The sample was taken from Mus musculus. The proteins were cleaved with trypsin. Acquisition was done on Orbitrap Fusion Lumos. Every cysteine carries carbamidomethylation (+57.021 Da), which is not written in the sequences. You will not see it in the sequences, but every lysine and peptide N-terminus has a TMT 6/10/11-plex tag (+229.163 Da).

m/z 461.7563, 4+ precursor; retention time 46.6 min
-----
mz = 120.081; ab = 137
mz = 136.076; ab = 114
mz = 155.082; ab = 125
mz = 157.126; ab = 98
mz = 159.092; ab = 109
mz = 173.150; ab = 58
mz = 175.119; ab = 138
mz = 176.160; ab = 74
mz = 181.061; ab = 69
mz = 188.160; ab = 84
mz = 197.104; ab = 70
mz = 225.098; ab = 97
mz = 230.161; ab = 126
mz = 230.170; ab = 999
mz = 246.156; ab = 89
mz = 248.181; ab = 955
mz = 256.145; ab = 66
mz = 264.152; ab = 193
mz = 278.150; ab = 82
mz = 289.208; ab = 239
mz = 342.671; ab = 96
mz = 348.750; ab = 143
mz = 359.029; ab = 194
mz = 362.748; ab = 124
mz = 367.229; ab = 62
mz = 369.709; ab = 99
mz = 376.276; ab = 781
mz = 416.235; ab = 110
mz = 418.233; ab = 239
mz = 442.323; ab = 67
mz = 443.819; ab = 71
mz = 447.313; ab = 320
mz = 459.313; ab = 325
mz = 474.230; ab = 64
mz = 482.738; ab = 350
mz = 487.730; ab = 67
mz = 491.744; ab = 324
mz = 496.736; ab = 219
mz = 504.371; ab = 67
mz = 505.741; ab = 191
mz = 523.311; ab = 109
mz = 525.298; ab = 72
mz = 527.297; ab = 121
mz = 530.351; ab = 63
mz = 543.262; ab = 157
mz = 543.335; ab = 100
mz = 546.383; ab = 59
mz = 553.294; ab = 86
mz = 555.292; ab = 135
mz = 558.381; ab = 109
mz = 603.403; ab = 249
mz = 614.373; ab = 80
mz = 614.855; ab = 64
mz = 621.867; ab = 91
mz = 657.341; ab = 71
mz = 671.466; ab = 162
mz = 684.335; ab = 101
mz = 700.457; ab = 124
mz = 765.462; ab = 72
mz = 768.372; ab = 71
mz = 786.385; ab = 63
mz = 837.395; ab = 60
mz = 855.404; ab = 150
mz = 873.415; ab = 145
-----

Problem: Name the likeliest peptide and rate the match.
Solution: EDSPQSHVLVM(ox)K
Conf.: 0.99

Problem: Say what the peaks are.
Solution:
- y1, 376.28
- y2, 523.31
- b5, 786.39
- b6, 873.42
- b7(2+), 505.74
- y2-CH4SO, 459.31
- y3-CH4SO, 558.38
- y4-CH4SO, 671.47
- b3-H2O, 543.26
- b5-H2O, 768.37
- b6-H2O, 855.40
- b7-H2O(2+), 496.74
- cleaved tag, 230.17

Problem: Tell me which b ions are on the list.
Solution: b5, b6 and b7.

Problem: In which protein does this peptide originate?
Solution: Sodium/potassium-transporting ATPase subunit alpha-2 (Atp1a2, Q6PIE5), residues 494 to 505.